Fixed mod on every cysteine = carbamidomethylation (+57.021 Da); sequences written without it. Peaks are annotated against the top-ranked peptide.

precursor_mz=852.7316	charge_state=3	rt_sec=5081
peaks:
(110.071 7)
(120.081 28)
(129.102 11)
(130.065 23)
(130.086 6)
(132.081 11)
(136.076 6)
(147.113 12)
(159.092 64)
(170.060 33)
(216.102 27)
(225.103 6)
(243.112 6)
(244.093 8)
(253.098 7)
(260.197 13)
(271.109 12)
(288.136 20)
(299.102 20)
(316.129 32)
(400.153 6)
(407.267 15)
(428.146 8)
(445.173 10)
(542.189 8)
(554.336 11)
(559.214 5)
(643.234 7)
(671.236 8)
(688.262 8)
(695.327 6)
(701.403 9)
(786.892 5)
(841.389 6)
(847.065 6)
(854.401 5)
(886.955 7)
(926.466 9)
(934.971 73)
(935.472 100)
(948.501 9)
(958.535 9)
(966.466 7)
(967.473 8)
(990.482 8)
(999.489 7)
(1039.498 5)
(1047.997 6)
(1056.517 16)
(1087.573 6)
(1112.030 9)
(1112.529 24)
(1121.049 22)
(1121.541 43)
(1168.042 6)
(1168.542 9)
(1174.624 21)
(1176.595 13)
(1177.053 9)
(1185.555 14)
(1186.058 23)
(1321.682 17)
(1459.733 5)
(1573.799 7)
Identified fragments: 935.472 y16++ 13C | 934.971 y16++ | 159.092 immonium W | 1121.541 y19++ 13C | 316.129 b2 | 120.081 immonium F | 1112.529 y19-NH3++ | 1186.058 y20++ 13C | 1121.049 y19++ | 1174.624 y10 | 288.136 a2 | 1321.682 y11 | 1056.517 y18++ | 407.267 y3 | 1185.555 y20++ | 260.197 y2 | 147.113 y1 | 129.102 y1-H2O | 554.336 y4 | 445.173 b3 | 701.403 y5 | 926.466 y16-NH3++ | 1177.053 y20-NH3++ | 958.535 y8 | 1112.030 y19-H2O++ | 990.482 y17-H2O++ | 688.262 b5 | 542.189 b4-NH3 | 244.093 EN internal | 671.236 b5-NH3 | 999.489 y17++ | 110.071 immonium H | 130.086 y1-NH3 | 1087.573 y9 | 695.327 PAQNHF internal | 847.065 p-NH3+++ | 1047.997 y18-NH3++ | 786.892 y13++ | 559.214 b4
Peptide call: WEENEPAQNHFSEGSLFFFLK [99%]
Modified residues: none | Elemental formula: C120H162N28O35 | Error: -1.1 ppm | Bonds covered: 15 of 20 | Protein: Armadillo repeat-containing X-linked protein 3 (Armcx3, Q8BHS6) | Position in protein: 318-338

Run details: Species sampled: Mus musculus. Digestion of the proteins employed trypsin. Recorded with HCD fragmentation (instrument: Orbitrap Exploris 480).